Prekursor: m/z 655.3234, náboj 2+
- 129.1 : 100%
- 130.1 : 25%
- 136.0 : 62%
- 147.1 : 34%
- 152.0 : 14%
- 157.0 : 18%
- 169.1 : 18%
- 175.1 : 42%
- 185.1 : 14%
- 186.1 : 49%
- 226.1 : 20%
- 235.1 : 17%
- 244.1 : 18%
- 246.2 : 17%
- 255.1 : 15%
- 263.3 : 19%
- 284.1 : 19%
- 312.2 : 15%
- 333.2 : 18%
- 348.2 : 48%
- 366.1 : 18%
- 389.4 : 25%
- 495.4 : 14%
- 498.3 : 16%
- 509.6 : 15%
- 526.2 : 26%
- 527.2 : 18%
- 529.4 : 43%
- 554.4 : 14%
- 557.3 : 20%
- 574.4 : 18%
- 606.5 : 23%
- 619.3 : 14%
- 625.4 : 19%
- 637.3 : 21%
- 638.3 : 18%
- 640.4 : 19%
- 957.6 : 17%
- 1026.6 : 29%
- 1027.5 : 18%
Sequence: GKS[Phospho]GEIEPVSVK, 99%
Mods: phosphorylation on S3; Share of listed intensity explained: 43%; Protein's organism: Mus musculus; Observed mass: 1308.632 Da
Identified fragments: 147.1 = y1; 246.2 = y2; 333.2 = y3; 529.4 = y5; 957.6 = y9; 186.1 = b2; 129.1 = y1-H2O; 640.4 = y6-H2O; 1026.6 = y10-H3PO4; 169.1 = b2-NH3; 255.1 = b3-H3PO4; 312.2 = b4-H3PO4; 554.4 = b6-H3PO4; 606.5 = p-H3PO4++; 1027.5 = y10-H3PO4 isotope

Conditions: The specimen is from Mus musculus. The data come from Orbitrap Fusion Lumos. Expect fragment mass errors of up to 0.5 m/z.